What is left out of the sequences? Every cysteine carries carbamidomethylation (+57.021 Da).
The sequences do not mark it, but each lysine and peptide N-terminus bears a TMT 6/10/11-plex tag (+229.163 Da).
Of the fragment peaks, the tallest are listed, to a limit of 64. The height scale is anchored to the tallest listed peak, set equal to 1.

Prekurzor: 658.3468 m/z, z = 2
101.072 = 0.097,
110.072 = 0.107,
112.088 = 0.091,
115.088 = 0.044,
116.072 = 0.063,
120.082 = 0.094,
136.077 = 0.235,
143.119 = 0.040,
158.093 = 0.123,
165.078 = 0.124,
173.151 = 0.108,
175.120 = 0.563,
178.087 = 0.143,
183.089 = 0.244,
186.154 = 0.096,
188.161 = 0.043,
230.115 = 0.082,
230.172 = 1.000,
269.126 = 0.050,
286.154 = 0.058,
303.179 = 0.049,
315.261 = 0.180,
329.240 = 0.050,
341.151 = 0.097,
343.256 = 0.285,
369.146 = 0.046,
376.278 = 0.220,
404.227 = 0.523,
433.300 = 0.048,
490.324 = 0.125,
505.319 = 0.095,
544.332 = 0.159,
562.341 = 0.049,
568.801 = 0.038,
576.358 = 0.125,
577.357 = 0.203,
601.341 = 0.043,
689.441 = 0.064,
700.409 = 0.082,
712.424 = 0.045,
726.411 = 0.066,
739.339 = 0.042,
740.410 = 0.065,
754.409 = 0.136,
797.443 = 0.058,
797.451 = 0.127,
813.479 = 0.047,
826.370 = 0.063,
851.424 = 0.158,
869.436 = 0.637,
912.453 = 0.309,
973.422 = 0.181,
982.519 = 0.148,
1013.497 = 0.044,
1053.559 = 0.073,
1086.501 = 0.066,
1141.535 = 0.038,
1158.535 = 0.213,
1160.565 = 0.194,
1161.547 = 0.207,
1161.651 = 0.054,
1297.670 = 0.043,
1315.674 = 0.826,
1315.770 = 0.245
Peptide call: LFSYGDTQR [99%]
Modified residues: only the fixed ones
Monoisotopic mass: 1314.6771 Da
Precursor error: +1.5 ppm
Intensity explained: 39%
Cleavages seen: 8 of 8
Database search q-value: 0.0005
From protein: Catalase (katE1, Q0K737)
Protein positions: 335-343
Residues the ladder does not order: none
Interpreted peaks: 101.07 -> immonium Q; 112.09 -> immonium R-17; 120.08 -> immonium F; 136.08 -> immonium Y; 158.09 -> y1-17; 175.12 -> y1; 230.17 -> tag ion; 286.15 -> y2-17; 303.18 -> y2; 315.26 -> a1; 343.26 -> b1; 404.23 -> y3; 490.32 -> b2; 577.36 -> b3; 712.42 -> a4; 739.34 -> y6; 740.41 -> b4; 797.44 -> b5; 826.37 -> y7

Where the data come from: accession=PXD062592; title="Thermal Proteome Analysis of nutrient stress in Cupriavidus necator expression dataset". Biological source: Cupriavidus necator H16. Recorded for this sample: strain: H16; material: cells. Protease: trypsin. The mass spectrometer was Q Exactive. Charge deconvolution was applied to those fragments whose charge was readable.